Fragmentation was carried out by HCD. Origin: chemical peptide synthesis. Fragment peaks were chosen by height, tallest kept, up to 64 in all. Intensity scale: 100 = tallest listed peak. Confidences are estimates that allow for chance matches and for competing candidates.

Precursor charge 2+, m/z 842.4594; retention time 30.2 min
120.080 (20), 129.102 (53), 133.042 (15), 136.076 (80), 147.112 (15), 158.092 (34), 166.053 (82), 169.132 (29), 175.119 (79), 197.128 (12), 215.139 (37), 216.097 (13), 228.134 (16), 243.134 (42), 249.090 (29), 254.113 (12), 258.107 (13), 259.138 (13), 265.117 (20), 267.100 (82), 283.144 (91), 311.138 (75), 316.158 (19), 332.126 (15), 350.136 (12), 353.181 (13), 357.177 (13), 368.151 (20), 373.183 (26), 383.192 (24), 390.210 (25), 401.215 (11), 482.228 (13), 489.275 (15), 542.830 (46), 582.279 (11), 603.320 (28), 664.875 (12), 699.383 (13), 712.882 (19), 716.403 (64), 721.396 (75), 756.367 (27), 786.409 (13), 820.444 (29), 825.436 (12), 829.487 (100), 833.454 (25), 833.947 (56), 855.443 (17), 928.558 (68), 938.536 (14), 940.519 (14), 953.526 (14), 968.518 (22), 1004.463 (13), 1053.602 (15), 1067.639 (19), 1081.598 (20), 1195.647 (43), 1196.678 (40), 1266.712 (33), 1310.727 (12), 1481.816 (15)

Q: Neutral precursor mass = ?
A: With 1.00728 as the proton mass, (m/z − 1.00728) × 2 = 1682.904 Da.

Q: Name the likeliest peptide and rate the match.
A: IENNERVILNVGGTR
Probability correct: 0.99

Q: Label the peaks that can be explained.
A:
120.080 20 unknown
129.102 53 unknown
133.042 15 unknown
136.076 80 unknown
147.112 15 unknown
158.092 34 y1-NH3
166.053 82 unknown
169.132 29 unknown
175.119 79 y1
197.128 12 unknown
215.139 37 a2
216.097 13 GGT internal
228.134 16 LN internal
243.134 42 b2
249.090 29 unknown
254.113 12 unknown
258.107 13 unknown
259.138 13 y2-NH3
265.117 20 unknown
267.100 82 unknown
283.144 91 unknown
311.138 75 unknown
316.158 19 y3-NH3
332.126 15 unknown
350.136 12 unknown
353.181 13 unknown
357.177 13 b3
368.151 20 unknown
373.183 26 y4-NH3
383.192 24 unknown
390.210 25 y4
401.215 11 unknown
482.228 13 unknown
489.275 15 y5
542.830 46 y10++
582.279 11 unknown
603.320 28 y6
664.875 12 unknown
699.383 13 y7-NH3
712.882 19 y13-NH3++
716.403 64 y7
721.396 75 y13++
756.367 27 b6
786.409 13 unknown
820.444 29 unknown
825.436 12 unknown
829.487 100 y8
833.454 25 precursor-H2O++
833.947 56 precursor-NH3++
855.443 17 unknown
928.558 68 y9
938.536 14 unknown
940.519 14 a8
953.526 14 unknown
968.518 22 b8
1004.463 13 unknown
1053.602 15 a9
1067.639 19 y10-NH3
1081.598 20 b9
1195.647 43 b10
1196.678 40 y11-NH3
1266.712 33 unknown
1310.727 12 y12-NH3
1481.816 15 unknown

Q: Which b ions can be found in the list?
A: b2, b3, b6, b8, b9 and b10.

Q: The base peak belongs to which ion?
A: The m/z 829.487 peak is y8, meaning the last 8 residues (ILNVGGTR), charge 1+.

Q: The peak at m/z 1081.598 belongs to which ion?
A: m/z: 1081.598 | Ion: b9 | Description: the first 9 residues (IENNERVIL), charge 1+

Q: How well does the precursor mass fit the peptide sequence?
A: The calculated m/z comes out at 842.4605, for an error of -1.3 ppm.